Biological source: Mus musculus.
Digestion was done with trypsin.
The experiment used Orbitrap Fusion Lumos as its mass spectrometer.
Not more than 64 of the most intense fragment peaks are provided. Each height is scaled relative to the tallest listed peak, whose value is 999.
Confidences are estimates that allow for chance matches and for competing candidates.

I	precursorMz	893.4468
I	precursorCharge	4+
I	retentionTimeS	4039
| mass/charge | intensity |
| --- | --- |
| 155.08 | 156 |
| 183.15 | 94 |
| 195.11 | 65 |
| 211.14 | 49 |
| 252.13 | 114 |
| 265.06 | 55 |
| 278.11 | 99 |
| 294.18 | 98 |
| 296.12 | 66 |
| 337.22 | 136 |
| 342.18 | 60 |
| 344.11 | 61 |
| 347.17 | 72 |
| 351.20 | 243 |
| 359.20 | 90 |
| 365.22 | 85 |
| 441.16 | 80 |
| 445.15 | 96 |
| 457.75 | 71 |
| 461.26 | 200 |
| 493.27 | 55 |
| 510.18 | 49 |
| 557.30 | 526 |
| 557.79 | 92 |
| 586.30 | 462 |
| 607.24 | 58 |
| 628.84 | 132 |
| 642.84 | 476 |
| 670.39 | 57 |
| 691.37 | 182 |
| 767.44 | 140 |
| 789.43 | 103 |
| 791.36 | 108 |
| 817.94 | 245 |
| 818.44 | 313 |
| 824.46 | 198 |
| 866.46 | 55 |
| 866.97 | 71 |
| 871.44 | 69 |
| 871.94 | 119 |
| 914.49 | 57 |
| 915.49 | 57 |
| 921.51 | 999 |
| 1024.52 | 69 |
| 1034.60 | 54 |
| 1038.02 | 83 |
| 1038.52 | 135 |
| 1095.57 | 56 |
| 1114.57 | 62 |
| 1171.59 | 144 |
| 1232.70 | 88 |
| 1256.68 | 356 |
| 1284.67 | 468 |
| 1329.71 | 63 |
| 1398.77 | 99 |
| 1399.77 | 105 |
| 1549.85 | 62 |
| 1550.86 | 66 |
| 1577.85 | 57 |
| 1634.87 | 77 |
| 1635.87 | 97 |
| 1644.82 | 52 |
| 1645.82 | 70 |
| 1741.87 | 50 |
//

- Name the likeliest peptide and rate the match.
  [+229.1629]-RGSGTPEAEGLPPVGPPPC[+45.9877]PS[+79.9663]PTLPGPLPTPSR, 95%

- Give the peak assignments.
  155.08: internal-GP, 183.15: internal-LP-CO, 195.11: internal-PP, 211.14: internal-LP, 252.13: internal-GPP, 265.06: internal-PS[+79.9663], 294.18: internal-PPV, 342.18: y3-NH3, 344.11: internal-PPC[+45.9877], 351.20: internal-PPVG, 359.20: y3, 365.22: internal-GLPP, 441.16: internal-PPPC[+45.9877], 457.75: b7++, 461.26: y9++, 493.27: b8++, 557.30: y5, 557.79: b9++, 586.30: b10++, 642.84: b11++, 670.39: y6, 691.37: b12++, 767.44: y7, 789.43: b14++, 817.94: b15++, 818.44: b15++ isotope, 824.46: y8, 866.46: b16++, 866.97: b16++ isotope, 871.44: y17-H3PO4++, 871.94: y17-H3PO4++ isotope, 914.49: b7, 915.49: b7 isotope, 921.51: y9, 1034.60: y10, 1038.02: b19++, 1038.52: b19++ isotope, 1114.57: b9, 1171.59: b10, 1232.70: y12, 1256.68: a11, 1284.67: b11, 1398.77: y14-H3PO4, 1399.77: y14-H3PO4 isotope, 1549.85: a14, 1550.86: a14 isotope, 1577.85: b14, 1634.87: b15, 1635.87: b15 isotope, 1644.82: y16-H3PO4, 1645.82: y16-H3PO4 isotope, 1741.87: y17-H3PO4